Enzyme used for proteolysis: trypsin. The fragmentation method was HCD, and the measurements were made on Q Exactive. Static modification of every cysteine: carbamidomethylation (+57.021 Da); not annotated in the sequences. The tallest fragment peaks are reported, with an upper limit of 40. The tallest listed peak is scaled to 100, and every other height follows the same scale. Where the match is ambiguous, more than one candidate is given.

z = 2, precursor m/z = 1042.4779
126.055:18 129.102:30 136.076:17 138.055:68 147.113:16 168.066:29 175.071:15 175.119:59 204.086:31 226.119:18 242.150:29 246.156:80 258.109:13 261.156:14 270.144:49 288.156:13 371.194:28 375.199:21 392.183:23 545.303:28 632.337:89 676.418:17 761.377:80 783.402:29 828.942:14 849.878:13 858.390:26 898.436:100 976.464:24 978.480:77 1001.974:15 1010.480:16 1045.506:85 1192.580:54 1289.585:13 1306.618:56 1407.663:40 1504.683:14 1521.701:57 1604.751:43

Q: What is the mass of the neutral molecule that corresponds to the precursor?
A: It is 2082.941 Da, since (m/z − 1.00728) × 2 gives that value.

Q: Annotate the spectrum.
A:
175.119: y1 +R
246.156: y2 +A
375.199: y3 +E
545.303: y5 +GL
632.337: y6 +S
761.377: y7 +E
898.436: y8 +H
1045.506: y9 +F
1192.580: y10 +F
1306.618: y11 +N
1407.663: y12 +T
1521.701: y13 +N
175.071: b2 +SS
288.156: b3 +I
1289.585: y11-NH3
1504.683: y13-NH3
1604.751: y14-CH4SO
270.144: b3-H2O
1010.480: prec-CH4SO++
242.150: IQ internal
371.194: GLEA internal

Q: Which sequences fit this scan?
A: SSIQM(ox)NTNFFHESGLEAR
Reliability: 99%

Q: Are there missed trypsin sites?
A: No missed sites.

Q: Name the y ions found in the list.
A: y1, y2, y3, y5, y6, y7, y8, y9, y10, y11, y12 and y13.

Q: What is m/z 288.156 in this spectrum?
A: What appears at m/z 288.156 is b3, namely the first 3 residues (SSI), charge 1+.

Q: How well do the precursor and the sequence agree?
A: The m/z calculates to 1042.4787, so the error is -0.8 ppm.